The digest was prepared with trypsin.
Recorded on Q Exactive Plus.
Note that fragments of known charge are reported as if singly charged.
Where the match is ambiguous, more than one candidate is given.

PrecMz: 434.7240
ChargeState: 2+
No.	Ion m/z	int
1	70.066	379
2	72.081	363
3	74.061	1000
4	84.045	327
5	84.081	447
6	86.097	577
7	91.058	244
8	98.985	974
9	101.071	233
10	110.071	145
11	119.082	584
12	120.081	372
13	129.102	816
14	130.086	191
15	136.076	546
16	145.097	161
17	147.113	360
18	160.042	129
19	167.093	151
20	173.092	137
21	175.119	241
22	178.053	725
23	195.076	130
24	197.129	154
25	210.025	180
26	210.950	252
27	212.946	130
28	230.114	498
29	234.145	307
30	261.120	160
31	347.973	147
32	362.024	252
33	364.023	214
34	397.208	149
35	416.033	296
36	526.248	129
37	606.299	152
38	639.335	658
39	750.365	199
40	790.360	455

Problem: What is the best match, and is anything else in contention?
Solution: TQLEYSK
P(correct): 0.99

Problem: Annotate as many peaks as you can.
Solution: 74.06 (a1); 84.05 (imm. E-H2O); 84.08 (imm. K-NH3); 86.10 (imm. L/I); 101.07 (imm. Q); 129.10 (y1-H2O); 130.09 (y1-NH3); 136.08 (imm. Y); 147.11 (y1); 230.11 (b2); 234.15 (y2); 397.21 (y3); 526.25 (y4); 639.34 (y5); 750.37 (y6-NH3)